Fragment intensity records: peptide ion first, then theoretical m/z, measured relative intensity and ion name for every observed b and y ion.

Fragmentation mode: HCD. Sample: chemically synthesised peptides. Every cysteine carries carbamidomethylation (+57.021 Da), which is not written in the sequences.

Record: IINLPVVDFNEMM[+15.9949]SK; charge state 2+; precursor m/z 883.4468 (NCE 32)
227.175 32 b_2
234.145 2 y_2
341.218 100 b_3
454.302 7 b_4
512.221 4 y_4
641.263 2 y_5
656.799 13 y_11²⁺
713.341 2 y_12²⁺
755.306 5 y_6
902.375 9 y_7
1017.402 11 y_8
1116.470 13 y_9
1215.538 4 y_10
1312.591 53 y_11
1425.675 3 y_12
1539.718 3 y_13

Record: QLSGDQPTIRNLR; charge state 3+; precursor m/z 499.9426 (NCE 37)
175.119 20 y_1
242.150 4 b_2
288.203 3 y_2
386.743 3 y_6²⁺
402.246 6 y_3
435.269 34 y_7²⁺
499.299 100 y_8²⁺
556.812 14 y_9²⁺
585.323 28 y_10²⁺
628.839 93 y_11²⁺
685.381 11 y_12²⁺
772.479 1 y_6
869.532 3 y_7

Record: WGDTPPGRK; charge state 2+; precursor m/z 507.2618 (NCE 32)
147.113 2 y_1
244.108 13 b_2
277.674 18 y_5²⁺
328.198 6 y_6²⁺
359.135 16 b_3
360.235 2 y_3
385.711 3 y_7²⁺
414.222 8 y_8²⁺
457.288 21 y_4
460.183 10 b_4
554.341 100 y_5
655.389 37 y_6
770.416 19 y_7
827.437 40 y_8

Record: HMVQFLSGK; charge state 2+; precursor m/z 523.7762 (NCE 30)
147.113 37 y_1
204.134 44 y_2
248.620 2 b_4²⁺
269.107 100 b_2
291.166 70 y_3
368.175 21 b_3
404.250 18 y_4
422.213 2 b_7²⁺
496.234 27 b_4
551.319 22 y_5
643.302 41 b_5
679.377 19 y_6
756.386 18 b_6
778.446 99 y_7
843.418 8 b_7
900.440 5 b_8
909.486 81 y_8

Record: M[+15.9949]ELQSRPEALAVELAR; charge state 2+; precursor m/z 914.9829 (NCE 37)
175.119 67 y_1
246.156 8 y_2
277.085 11 b_2
359.240 39 y_3
390.169 11 b_3
488.283 7 y_4
494.232 1 b_8²⁺
518.228 2 b_4
529.750 8 b_9²⁺
534.806 3 y_10²⁺
586.292 7 b_10²⁺
587.351 7 y_5
612.857 15 y_11²⁺
621.811 7 b_11²⁺
656.373 7 y_12²⁺
658.388 13 y_6
720.402 6 y_13²⁺
761.361 3 b_6
771.472 8 y_7
776.944 64 y_14²⁺
841.465 29 y_15²⁺
842.509 27 y_8
971.552 5 y_9
987.456 1 b_8
1058.494 2 b_9
1068.605 100 y_10
1242.615 4 b_11
1341.683 2 b_12
1470.726 2 b_13

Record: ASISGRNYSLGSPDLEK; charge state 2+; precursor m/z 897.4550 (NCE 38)
147.113 51 y_1
159.076 6 b_2
272.160 3 b_3
276.155 41 y_2
359.193 2 b_4
389.239 38 y_3
425.214 2 b_8²⁺
504.266 11 y_4
553.783 2 b_11²⁺
572.315 17 b_6
601.319 53 y_5
686.358 13 b_7
688.351 10 y_6
745.373 16 y_7
761.878 2 y_14²⁺
818.420 2 y_15²⁺
849.421 12 b_8
858.457 6 y_8
936.453 31 b_9
945.489 7 y_9
1049.537 25 b_10
1106.559 33 b_11
1193.591 58 b_12
1222.595 2 y_11
1405.671 100 b_14
1518.755 7 b_15
1522.750 2 y_14
1647.797 6 b_16

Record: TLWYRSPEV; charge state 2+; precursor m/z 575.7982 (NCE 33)
118.086 6 y_1
215.139 15 b_2
344.182 5 y_3
401.218 2 b_3
431.214 3 y_4
468.732 1 y_7²⁺
587.315 9 y_5
720.383 3 b_5
750.378 42 y_6
807.415 3 b_6
936.457 100 y_7
1033.510 5 b_8
1049.542 3 y_8

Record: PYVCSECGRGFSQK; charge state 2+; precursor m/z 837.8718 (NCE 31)
147.113 9 y_1
261.123 100 b_2
275.171 3 y_2
360.192 30 b_3
362.203 12 y_3
520.222 12 b_4
566.293 6 y_5
658.280 18 y_11²⁺
700.790 6 b_12²⁺
707.814 39 y_12²⁺
736.297 6 b_6
764.819 6 b_13²⁺
779.416 9 y_7
789.345 24 y_13²⁺
939.447 18 y_8
1068.489 12 y_9
1155.521 36 y_10
1313.540 6 b_11
1315.552 55 y_11
1400.572 6 b_12
1414.620 30 y_12
1577.683 6 y_13

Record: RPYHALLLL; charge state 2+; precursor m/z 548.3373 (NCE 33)
132.102 4 y_1
245.186 14 y_2
254.161 1 b_2
277.645 20 b_4²⁺
313.164 78 b_5²⁺
369.706 100 b_6²⁺
417.224 2 b_3
426.248 41 b_7²⁺
482.790 4 b_8²⁺
554.283 10 b_4
625.320 33 b_5
738.405 43 b_6
851.489 38 b_7
964.573 5 b_8